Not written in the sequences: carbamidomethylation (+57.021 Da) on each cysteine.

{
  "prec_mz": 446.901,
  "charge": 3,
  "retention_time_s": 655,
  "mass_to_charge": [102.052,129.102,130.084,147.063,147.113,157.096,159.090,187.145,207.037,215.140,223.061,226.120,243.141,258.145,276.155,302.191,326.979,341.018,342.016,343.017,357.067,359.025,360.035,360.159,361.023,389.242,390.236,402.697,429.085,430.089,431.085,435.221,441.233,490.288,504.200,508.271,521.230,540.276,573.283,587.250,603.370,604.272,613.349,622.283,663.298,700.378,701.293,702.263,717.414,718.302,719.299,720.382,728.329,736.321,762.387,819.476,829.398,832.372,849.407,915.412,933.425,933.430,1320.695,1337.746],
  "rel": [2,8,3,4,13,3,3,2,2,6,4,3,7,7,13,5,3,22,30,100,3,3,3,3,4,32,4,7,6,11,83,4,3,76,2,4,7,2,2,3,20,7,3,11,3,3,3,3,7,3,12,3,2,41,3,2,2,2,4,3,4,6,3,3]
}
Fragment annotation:
mz,ion
490.288,y4
736.321,b6
389.242,y3
603.370,y5
276.155,y2
147.113,y1
719.299,b6-NH3
622.283,b5
129.102,y1-H2O
717.414,y6
258.145,y2-H2O
243.141,b2
521.230,b4
604.272,b5-H2O
933.430,b8-NH3
215.140,internal-IT
302.191,y5 2+
849.407,b7
226.120,b2-NH3
700.378,y6-NH3
130.084,y1-NH3
360.159,b6-NH3 2+
718.302,b6-H2O
441.233,p-NH3 3+
504.200,b4-NH3
187.145,internal-IT-CO
540.276,y9-NH3 2+
832.372,b7-NH3
Ranking:
  NKYDTNITIEK (0.99)
Modifications: none | Formula: C58H95N15O21 | Matched intensity: 47% | Cleavages seen: 8 of 10 | Observed mass: 1337.681 Da

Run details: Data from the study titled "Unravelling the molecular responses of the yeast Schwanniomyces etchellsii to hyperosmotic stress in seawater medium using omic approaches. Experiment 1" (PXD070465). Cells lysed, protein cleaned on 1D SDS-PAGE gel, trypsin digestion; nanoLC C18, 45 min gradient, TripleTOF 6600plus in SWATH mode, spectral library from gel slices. The sample: organism: Schwanniomyces etchellsii; strain: CECT 11406; material: yeast cells. The proteins underwent trypsin digestion. The data come from TripleTOF 6600+.